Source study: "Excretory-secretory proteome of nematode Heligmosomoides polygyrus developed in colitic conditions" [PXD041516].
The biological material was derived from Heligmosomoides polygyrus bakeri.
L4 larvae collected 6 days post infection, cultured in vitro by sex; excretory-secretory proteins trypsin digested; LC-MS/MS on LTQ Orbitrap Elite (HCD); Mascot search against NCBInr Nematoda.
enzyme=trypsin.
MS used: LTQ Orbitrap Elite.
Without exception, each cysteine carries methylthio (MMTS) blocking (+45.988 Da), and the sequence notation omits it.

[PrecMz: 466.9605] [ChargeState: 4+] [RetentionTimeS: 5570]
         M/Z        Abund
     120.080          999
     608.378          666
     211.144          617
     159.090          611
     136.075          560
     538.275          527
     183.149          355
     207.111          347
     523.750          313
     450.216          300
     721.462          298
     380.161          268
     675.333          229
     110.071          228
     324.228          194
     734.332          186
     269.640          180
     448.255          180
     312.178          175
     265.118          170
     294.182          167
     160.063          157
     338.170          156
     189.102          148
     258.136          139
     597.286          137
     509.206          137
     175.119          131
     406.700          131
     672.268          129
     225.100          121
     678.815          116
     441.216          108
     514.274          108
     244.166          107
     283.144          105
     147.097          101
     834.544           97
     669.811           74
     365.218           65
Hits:
#1 SFYE[Dehydrated]YFFSHHPEHR	0.75
#2 S[Dehydrated]FYEYFFSHHPEHR	0.15
The fragments leave the site open.
Organism: Heligmosomoides polygyrus
Matched peaks, taking the likeliest candidate: 175.119 y1, 312.178 y2, 441.216 y3, 538.275 y4, 269.640 y4^2+, 675.333 y5, 338.170 y5^2+, 406.700 y6^2+, 450.216 y7^2+, 523.750 y8^2+, 597.286 y9^2+, 678.815 y10^2+, 734.332 y11^2+, 509.206 b4, 672.268 b5, 669.811 y10-18^2+, 380.161 b3-18, 207.111 a2, 225.100 int(SH), 110.071 imm. H, 120.080 imm. F, 136.075 imm. Y